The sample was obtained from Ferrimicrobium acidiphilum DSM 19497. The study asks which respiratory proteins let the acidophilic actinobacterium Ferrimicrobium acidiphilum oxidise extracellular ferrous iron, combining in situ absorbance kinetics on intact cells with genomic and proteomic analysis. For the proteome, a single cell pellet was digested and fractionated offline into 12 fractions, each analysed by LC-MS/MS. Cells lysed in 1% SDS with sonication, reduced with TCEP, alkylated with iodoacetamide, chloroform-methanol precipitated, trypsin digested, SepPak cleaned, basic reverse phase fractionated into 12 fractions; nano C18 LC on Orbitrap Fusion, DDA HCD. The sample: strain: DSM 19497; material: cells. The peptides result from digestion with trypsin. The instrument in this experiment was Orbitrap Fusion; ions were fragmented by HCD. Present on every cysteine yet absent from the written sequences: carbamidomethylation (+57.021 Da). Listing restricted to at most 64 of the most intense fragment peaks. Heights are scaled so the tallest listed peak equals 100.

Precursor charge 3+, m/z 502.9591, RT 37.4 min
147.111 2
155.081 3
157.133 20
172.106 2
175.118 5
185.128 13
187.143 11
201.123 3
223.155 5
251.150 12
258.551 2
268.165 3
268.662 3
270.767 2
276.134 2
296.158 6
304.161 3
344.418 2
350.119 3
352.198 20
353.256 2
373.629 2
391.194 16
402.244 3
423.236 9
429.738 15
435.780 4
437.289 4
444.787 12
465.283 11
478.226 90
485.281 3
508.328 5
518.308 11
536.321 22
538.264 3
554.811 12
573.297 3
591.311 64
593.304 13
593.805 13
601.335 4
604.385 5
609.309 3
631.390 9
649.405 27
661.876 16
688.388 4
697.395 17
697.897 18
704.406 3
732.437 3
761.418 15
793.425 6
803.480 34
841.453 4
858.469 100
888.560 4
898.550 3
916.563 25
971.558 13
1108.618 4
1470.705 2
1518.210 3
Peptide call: LATIHLPGILSSQ(deam)R
Certainty: firm, 99%
Other contenders: none in contention
Chemical formula: C67H115N19O20
Theoretical neutral mass: 1505.8566 Da
Share of listed intensity explained: 85%
From protein: Orc1-like AAA ATPase domain-containing protein (FEAC_20330, A0A0D8FSQ2)
Residues: 83-96
Taxon: Ferrimicrobium acidiphilum
Neutral mass: 1505.855 Da
Interpreted peaks:
147.111 2 unknown
155.081 3 internal-PG
157.133 20 a2
172.106 2 unknown
175.118 5 y1
185.128 13 b2
187.143 11 unknown
201.123 3 internal-LS
223.155 5 internal-IH-CO
251.150 12 internal-IH
258.551 2 unknown
268.165 3 b3-H2O
268.662 3 b5^2+
270.767 2 unknown
276.134 2 unknown
296.158 6 y5^2+
304.161 3 y2
344.418 2 unknown
350.119 3 unknown
352.198 20 internal-TIH
353.256 2 unknown
373.629 2 unknown
391.194 16 y3
402.244 3 b8^2+
423.236 9 internal-ATIH
429.738 15 y8^2+
435.780 4 unknown
437.289 4 unknown
444.787 12 unknown
465.283 11 internal-TIHL
478.226 90 y4
485.281 3 unknown
508.328 5 a5
518.308 11 b5-H2O
536.321 22 b5
538.264 3 unknown
554.811 12 y10^2+
573.297 3 y5-H2O
591.311 64 y5
593.304 13 unknown
593.805 13 unknown
601.335 4 unknown
604.385 5 unknown
609.309 3 unknown
631.390 9 b6-H2O
649.405 27 b6
661.876 16 y12^2+
688.388 4 y13-H2O^2+
697.395 17 y13^2+
697.897 18 y13^2+ 13C
704.406 3 unknown
732.437 3 unknown
761.418 15 y7
793.425 6 unknown
803.480 34 b8
841.453 4 y8-NH3
858.469 100 y8
888.560 4 unknown
898.550 3 b9-H2O
916.563 25 b9
971.558 13 y9
1108.618 4 y10
1470.705 2 unknown
1518.210 3 unknown